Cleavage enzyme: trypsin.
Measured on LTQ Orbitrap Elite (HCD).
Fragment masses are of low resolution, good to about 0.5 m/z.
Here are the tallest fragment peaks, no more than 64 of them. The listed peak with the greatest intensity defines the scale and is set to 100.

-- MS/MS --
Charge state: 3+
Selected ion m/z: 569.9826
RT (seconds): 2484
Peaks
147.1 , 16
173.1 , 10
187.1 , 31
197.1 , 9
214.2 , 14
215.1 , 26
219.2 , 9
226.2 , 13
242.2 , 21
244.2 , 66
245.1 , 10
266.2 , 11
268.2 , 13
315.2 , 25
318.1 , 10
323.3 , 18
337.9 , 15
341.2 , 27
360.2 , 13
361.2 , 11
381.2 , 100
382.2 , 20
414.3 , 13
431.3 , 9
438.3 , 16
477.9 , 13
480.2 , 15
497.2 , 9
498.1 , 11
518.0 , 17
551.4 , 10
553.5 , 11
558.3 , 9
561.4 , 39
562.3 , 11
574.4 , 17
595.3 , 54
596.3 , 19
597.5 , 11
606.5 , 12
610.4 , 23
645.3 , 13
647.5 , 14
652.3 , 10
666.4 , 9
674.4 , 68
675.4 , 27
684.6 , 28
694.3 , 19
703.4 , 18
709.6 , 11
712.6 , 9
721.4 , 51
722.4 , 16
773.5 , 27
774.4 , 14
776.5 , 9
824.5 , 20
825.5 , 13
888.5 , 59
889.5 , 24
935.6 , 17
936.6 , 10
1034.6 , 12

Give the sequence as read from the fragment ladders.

At charge 3+, a precursor m/z of 569.9826 gives a neutral mass of 1706.926 Da.

y series, reading in from the C-terminus, initial value water plus a proton (19.018):
y1 147.1: +128.1 = K/Q
y2 244.2: +97.1 = P
y3 315.2: +71.0 = A
y4 414.3: +99.1 = V
y5 561.4: +147.1 = tentatively F, or M(+15.99)
y6 674.4: +113.0 = L/I
y7 773.5: +99.1 = V
y8 888.5: +115.0 = D
From the last y ion to the intact peptide (MH+): 819.4 = residues not identified by this step

b ions in order from the N-terminus, measured from a proton (1.007):
b2 242.2: +241.2 = possibly K/Q + L/I
b3 341.2: +99.0 = V
b4 438.3: +97.1 = P
b6 606.5: +168.2 = possibly A + P
b7 721.4: +114.9 = D
b9 935.6: +214.2 = possibly D + V, or L/I + T
b10 1034.6: +99.0 = V

Joining the ladders at b 721.4 and y 888.5: 99.0 = V

Sequence with mass gaps: <241.2>VP<168.2>DVDVL<147.1>VAP(K/Q). Mass does not tell L from I, so L stands for either.

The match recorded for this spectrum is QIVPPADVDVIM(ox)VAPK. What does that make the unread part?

241.2: QI, 241.143 by calculation
168.2: PA, 168.090 by calculation
147.1: M(ox), 147.035 by calculation
The whole peptide comes to 1706.928 Da, against 1706.926 measured.

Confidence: 0.99
Ions assigned:
| m/z | ion |
|---|---|
| 674.4 | y6 |
| 244.2 | y2 |
| 888.5 | y8 |
| 721.4 | b7 |
| 561.4 | y5 |
| 684.6 | y13++ |
| 773.5 | y7 |
| 675.4 | y6 iso1 |
| 341.2 | b3 |
| 315.2 | y3 |
| 889.5 | y8 iso1 |
| 242.2 | b2 |
| 703.4 | b7-H2O |
| 323.3 | b3-H2O |
| 935.6 | b9 |
| 574.4 | b11++ |
| 518.0 | b10++ |
| 147.1 | y1 |
| 722.4 | b7 iso1 |
| 438.3 | b4 |
| 337.9 | y6++ |
| 774.4 | y7 iso1 |
| 214.2 | a2 |
| 414.3 | y4 |
| 226.2 | y2-H2O |
| 1034.6 | b10 |
| 606.5 | b6 |
| 562.3 | y5 iso1 |
| 936.6 | b9 iso1 |